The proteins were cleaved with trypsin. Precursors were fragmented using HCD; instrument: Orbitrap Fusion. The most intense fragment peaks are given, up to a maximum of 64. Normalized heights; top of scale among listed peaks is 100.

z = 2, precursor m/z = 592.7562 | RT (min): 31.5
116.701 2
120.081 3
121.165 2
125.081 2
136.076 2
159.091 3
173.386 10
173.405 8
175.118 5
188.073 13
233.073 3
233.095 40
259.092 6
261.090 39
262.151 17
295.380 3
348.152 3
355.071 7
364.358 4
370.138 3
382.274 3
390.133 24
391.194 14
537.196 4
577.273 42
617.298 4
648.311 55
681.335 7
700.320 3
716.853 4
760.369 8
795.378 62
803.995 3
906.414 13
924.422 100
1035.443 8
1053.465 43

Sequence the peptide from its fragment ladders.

Precursor record: m/z 592.7562 | charge 2+ | neutral mass 1183.498 Da.

y ions, from the C-terminus, starting at water plus a proton (19.018):
y1 175.118: +156.100 = R
y2 262.151: +87.033 = S
y3 391.194: +129.043 = E
y4 577.273: +186.079 = W
y5 648.311: +71.038 = A
y6 795.378: +147.067 = F
y7 924.422: +129.044 = maybe E
y8 1053.465: +129.043 = E
From the final y ion to the whole peptide (MH+): 131.04 = M

We read the b series from the N-terminus, starting from a proton (1.007):
b2 261.090: +260.083 = tentatively E + M, order unknown
b3 390.133: +129.043 = maybe E
b4 537.196: +147.063 = F

These steps get as far as ME[129.043]FAWESR, leaving the gaps open.

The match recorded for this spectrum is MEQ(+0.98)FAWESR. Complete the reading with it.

Q(+0.98) weighs 129.043, for the gap of 129.043.
Its calculated mass is 1183.497 Da, and the precursor gives 1183.498.

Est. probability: 99%
Annotation: 120.08 [immonium F], 159.09 [immonium W], 175.12 [y1], 233.10 [a2], 259.09 [internal-EQ(+0.98)], 261.09 [b2], 262.15 [y2], 390.13 [b3], 391.19 [y3], 537.20 [b4], 577.27 [y4], 648.31 [y5], 795.38 [y6], 906.41 [y7-H2O], 924.42 [y7], 1053.47 [y8]